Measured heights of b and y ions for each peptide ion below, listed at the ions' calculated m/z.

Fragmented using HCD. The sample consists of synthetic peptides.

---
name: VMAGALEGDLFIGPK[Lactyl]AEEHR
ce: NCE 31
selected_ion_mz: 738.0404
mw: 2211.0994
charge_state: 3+
mz_array: [175.119,231.116,302.153,312.178,321.154,359.175,421.212,430.212,441.220,469.738,498.249,543.296,554.791,570.263,628.325,641.300,684.867,729.360,770.891,786.411,835.413,841.416,844.387,886.450,891.955,927.473,938.469,955.984,957.471,991.503,995.490,1057.023,1104.539,1108.575,1255.643,1274.645,1368.727,1483.754,1540.775,1669.818]
intensity_array: [14,44,7,16,1,4,1,5,8,17,22,3,7,15,11,18,8,6,4,2,7,10,3,1,6,1,30,5,2,8,100,1,1,34,14,2,2,4,2,2]
assignment: ["y(1)","b(2)","b(3)","y(2)","y(5)^2","b(4)","y(6)^2","b(5)","y(3)","y(7)^2","y(8)^2","b(6)","y(9)^2","y(4)","y(10)^2","y(5)","y(11)^2","b(8)","y(13)^2","b(15)^2","y(14)^2","y(6)","b(9)","b(17)^2","y(15)^2","y(16)^2","y(7)","y(17)^2","b(10)","y(18)^2","y(8)","y(19)^2","b(11)","y(9)","y(10)","b(13)","y(11)","y(12)","y(13)","y(14)"]

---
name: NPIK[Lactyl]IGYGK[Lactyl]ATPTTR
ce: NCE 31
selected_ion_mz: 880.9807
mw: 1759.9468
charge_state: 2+
mz_array: [175.119,212.103,276.167,325.187,377.214,458.250,474.267,525.303,558.308,575.315,618.833,638.387,644.351,646.352,695.409,718.891,775.433,823.959,846.468,858.472,903.489,915.493,1066.553,1115.609,1123.574,1186.647,1236.658,1287.694,1436.774,1549.858]
intensity_array: [12,21,2,60,2,2,34,51,1,13,1,11,1,10,5,1,1,4,8,4,25,1,15,1,100,1,59,1,38,5]
assignment: ["y(1)","b(2)","y(2)","b(3)","y(3)","b(8)^2","y(4)","b(4)","b(9)^2","y(5)","y(11)^2","b(5)","b(11)^2","y(6)","b(6)","y(12)^2","y(13)^2","y(14)^2","y(7)","b(7)","y(8)","b(8)","y(9)","b(9)","y(10)","b(10)","y(11)","b(11)","y(12)","y(13)"]

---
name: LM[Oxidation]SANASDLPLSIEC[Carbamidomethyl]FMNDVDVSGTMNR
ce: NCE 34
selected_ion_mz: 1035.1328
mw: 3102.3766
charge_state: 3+
mz_array: [175.119,261.127,261.129,289.162,348.159,419.196,420.202,521.250,533.239,578.271,604.272,604.276,665.304,764.372,806.335,879.399,919.419,978.467,1093.494,1207.537,1338.578,1485.646]
intensity_array: [39,15,15,16,7,6,18,8,6,43,10,10,100,82,24,71,37,54,38,63,44,20]
assignment: ["y(1)","b(2)","y(4)^2","y(2)","b(3)","b(4)","y(3)","y(4)","b(5)","y(5)","y(11)^2","b(6)","y(6)","y(7)","b(8)","y(8)","b(9)","y(9)","y(10)","y(11)","y(12)","y(13)"]

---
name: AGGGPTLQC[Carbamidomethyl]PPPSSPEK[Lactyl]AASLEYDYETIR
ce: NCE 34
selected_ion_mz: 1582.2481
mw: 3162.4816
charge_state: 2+
mz_array: [175.119,243.109,389.251,554.293,681.357,682.352,1088.490,1113.034,1161.560,1201.573,1288.606,1430.680,1856.891]
intensity_array: [33,14,24,27,100,44,29,62,31,19,39,35,25]
assignment: ["y(1)","b(4)","y(3)","b(7)","y(5)","b(8)","y(8)","y(19)^2","y(20)^2","y(9)","y(10)","y(12)","y(15)"]

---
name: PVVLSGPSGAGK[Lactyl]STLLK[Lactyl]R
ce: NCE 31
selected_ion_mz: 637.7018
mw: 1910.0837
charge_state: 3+
mz_array: [175.119,197.128,244.663,296.197,301.205,351.729,375.235,409.281,488.319,495.303,496.313,523.814,553.334,561.811,601.403,631.359,650.387,679.886,702.451,708.396,737.419,751.912,789.483,794.441,865.478,922.499,989.599,1046.620,1117.658,1122.615,1174.679,1209.647,1261.711,1310.695,1423.779]
intensity_array: [35,31,2,18,5,1,23,8,49,5,8,3,21,4,29,1,2,5,32,5,3,1,100,7,11,5,4,28,3,2,6,1,1,1,1]
assignment: ["y(1)","b(2)","y(3)^2","b(3)","y(4)^2","y(5)^2","y(2)","b(4)","y(3)","y(7)^2","b(5)","y(8)^2","b(6)","b(12)^2","y(4)","y(11)^2","b(7)","y(12)^2","y(5)","y(13)^2","b(8)","y(14)^2","y(6)","b(9)","b(10)","b(11)","y(7)","y(8)","y(9)","b(12)","y(10)","b(13)","y(11)","b(14)","b(15)"]

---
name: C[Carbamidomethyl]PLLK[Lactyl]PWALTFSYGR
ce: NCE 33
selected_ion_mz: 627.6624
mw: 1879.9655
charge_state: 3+
mz_array: [175.119,232.140,395.204,482.236,629.304,684.375,730.352,843.436,853.934,914.473,967.507,1100.552,1197.605]
intensity_array: [13,8,14,48,70,9,100,71,12,38,6,5,6]
assignment: ["y(1)","y(2)","y(3)","y(4)","y(5)","b(5)","y(6)","y(7)","b(14)^2","y(8)","b(7)","y(9)","y(10)"]

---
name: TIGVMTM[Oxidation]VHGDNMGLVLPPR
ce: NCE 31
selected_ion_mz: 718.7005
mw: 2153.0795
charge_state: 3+
mz_array: [175.119,215.139,272.172,369.224,371.229,482.309,493.744,502.269,581.377,653.340,694.461,702.309,702.874,750.352,751.482,776.392,826.916,836.896,849.421,892.436,893.438,941.965,941.970,970.481,986.480,996.566,1043.501,1111.593,1168.614,1272.571,1305.673,1404.742]
intensity_array: [63,86,46,81,5,42,3,2,37,29,5,8,20,2,15,11,9,4,10,42,3,3,3,100,1,5,4,1,53,2,37,5]
assignment: ["y(1)","b(2)","y(2)","y(3)","b(4)","y(4)","b(9)^2","b(5)","y(5)","y(12)^2","y(6)","b(13)^2","y(13)^2","b(7)","y(7)","y(14)^2","y(15)^2","b(16)^2","b(8)","y(16)^2","b(17)^2","b(18)^2","y(17)^2","y(18)^2","b(9)","y(9)","b(10)","y(10)","y(11)","b(12)","y(12)","y(13)"]

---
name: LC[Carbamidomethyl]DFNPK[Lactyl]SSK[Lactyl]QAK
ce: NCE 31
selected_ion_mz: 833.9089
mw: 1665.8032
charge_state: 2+
mz_array: [147.113,218.150,346.208,389.149,460.756,509.282,546.325,566.304,633.357,650.260,720.389,777.367,920.505,1017.557,1121.493,1131.600,1278.669,1393.696]
intensity_array: [10,8,11,1,1,16,8,1,16,1,33,1,10,100,1,26,10,10]
assignment: ["y(1)","y(2)","y(3)","b(3)","y(7)^2","y(8)^2","y(4)","y(9)^2","y(5)","b(5)","y(6)","y(12)^2","y(7)","y(8)","b(9)","y(9)","y(10)","y(11)"]